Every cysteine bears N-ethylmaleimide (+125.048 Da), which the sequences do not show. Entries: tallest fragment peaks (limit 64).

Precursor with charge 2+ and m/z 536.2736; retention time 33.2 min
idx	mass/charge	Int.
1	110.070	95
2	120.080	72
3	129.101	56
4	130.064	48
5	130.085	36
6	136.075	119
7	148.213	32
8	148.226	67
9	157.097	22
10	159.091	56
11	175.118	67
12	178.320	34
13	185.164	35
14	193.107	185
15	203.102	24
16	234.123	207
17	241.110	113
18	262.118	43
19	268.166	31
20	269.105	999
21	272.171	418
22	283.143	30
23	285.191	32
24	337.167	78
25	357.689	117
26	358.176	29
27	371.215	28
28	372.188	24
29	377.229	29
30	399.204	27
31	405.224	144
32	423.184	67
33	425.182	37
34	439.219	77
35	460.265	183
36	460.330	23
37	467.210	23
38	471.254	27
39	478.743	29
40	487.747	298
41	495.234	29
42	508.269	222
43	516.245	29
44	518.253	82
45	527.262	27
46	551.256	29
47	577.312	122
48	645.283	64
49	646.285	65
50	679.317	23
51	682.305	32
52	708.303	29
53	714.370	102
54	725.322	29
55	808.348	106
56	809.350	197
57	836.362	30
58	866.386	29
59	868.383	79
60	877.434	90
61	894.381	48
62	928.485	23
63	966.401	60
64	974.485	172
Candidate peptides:
#1 PPYHGMLTR 99%
Intensity explained: 24% | Precursor neutral mass: 1070.533 Da | Termini: one end was not made by the enzyme | Residues the ladder does not order: G5-T8
Annotated peaks: 487.747 y8^2+, 974.485 y8, 577.312 y5, 136.075 Y immonium, 357.689 y6^2+, 714.370 y6, 110.070 H immonium, 877.434 y7, 439.219 y7^2+, 175.118 y1, 495.234 b4, 478.743 y8-H2O^2+, 358.176 b3, 527.262 p-H2O^2+

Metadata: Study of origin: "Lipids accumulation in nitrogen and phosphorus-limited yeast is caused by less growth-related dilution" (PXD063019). The study covers Yarrowia lipolytica and Rhodotorula toruloides. Sample conditions: strain: IFO0880; material: cells; method: label-free data-dependent acquisition, Orbitrap Fusion Lumos. The digestion used trypsin. Fragmentation = HCD.